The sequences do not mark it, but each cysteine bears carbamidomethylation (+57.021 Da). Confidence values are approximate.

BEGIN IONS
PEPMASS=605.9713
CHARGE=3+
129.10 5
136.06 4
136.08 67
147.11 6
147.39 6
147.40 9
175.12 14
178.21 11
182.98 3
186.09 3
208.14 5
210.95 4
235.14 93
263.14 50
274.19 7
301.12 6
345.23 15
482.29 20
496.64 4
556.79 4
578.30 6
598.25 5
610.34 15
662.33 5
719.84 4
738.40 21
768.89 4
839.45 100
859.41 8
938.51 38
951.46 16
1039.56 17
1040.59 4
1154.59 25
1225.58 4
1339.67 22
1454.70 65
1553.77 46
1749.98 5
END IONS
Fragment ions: 175.12 (y1); 274.19 (y2); 345.23 (y3); 482.29 (y4); 610.34 (y5); 738.40 (y6); 839.45 (y7); 938.51 (y8); 1039.56 (y9); 1154.59 (y10); 1339.67 (y12); 1454.70 (y13); 1553.77 (y14); 263.14 (b2); 235.14 (a2); 186.09 (internal-GQ); 301.12 (internal-N[Deamidated]GQ); 136.08 (Imm-Y)
Best hit: VYVN[Deamidated]GQDTVTQQHAVR - high
Elemental formula: C77H122N24O27 | Calculated mass: 1814.8911 Da | Mass error: +0.5 ppm | Share of listed intensity explained: 84% | Backbone bonds with an ion: 13 of 15 | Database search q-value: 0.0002 | Source protein: Retinal-specific ATP-binding cassette transporter-like isoform X1 (LOC113505221, A0A7E5WS46) | Residues: 547-562 | Neutral mass: 1814.892 Da

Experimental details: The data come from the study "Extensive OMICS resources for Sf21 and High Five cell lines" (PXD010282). Organisms in this study: Spodoptera frugiperda and Trichoplusia ni. Sample conditions: strain: High Five; material: cells; extract: tryptic peptides, high pH reversed-phase prefractionated; method: MaxQuant Andromeda peak list, HCD FTMS. Cleaved with trypsin. Where isotope peaks gave a fragment's charge, it was converted to its singly charged m/z.